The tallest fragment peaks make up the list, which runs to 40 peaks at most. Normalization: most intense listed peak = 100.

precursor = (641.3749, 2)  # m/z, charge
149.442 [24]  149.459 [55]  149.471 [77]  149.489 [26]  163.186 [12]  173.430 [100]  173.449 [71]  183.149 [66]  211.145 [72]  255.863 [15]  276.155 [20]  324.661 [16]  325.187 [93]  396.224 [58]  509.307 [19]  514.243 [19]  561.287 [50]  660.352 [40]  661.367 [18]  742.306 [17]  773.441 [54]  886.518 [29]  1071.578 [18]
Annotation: 325.187 [b3]; 211.145 [b2]; 183.149 [a2]; 396.224 [b4]; 773.441 [y7]; 561.287 [y5]; 660.352 [y6]; 886.518 [y8]; 276.155 [y2]; 509.307 [b5]
Potential peptides:
1. (+26)-IANAILVGDIEK (confidence 90%)
Modified residues: an acetaldehyde adduct on the N-terminus | Theoretical neutral mass: 1280.7340 Da | Mass error: +1.0 ppm | Intensity explained: 52% | Backbone bonds with an ion: 7 of 11 | Source protein: Phosphate butyryltransferase (ptb, Q18CK4) | Order taken from the database: I1-A2, G8-I10, E11-K12

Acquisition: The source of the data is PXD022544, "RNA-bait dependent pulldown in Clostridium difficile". The sample originates from Clostridioides difficile 630. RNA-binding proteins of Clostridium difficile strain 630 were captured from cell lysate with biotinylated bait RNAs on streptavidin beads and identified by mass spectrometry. Conditions of this sample: strain: 630; material: cell lysate; extract: RNA-bait pull-down eluate (streptavidin beads). Digestion protease: trypsin. Spectra from Orbitrap Fusion, fragmentation method HCD.